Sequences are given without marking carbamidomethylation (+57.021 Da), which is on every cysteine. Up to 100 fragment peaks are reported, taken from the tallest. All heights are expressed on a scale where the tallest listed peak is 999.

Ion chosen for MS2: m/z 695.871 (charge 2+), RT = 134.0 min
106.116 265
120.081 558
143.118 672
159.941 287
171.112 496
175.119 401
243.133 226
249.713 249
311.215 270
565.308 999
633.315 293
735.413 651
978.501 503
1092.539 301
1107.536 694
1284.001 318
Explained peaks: 175.119: y1 +R; 565.308: y5; 735.413: y7 +GI; 978.501: y9 +NE; 1107.536: y10 +E; 171.112: b2 +GI; 143.118: a2; 243.133: internal IE
Putative peptide: GIIENEGIGGLYR
Match probability: 0.99
Mods: none | Bonds covered: 6 of 12 | Protein: Uncharacterized protein (LOC112287866, A9TQZ0) | Residues: 395-407 | Termini: one end was not made by the enzyme | Order not shown by the fragments: G1-I2, N5-E6, G7-I8, G9-Y12

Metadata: The biological material was derived from Physcomitrium patens. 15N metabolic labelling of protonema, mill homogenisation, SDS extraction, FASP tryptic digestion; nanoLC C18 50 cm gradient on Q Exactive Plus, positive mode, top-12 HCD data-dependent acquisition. Sample conditions: material: protonema; treatment: low light; mixed genotypes: wild type background (plastid roGFP2 sensor line) and gr1 knockout. Digestion was done with trypsin. Dissociation method: HCD.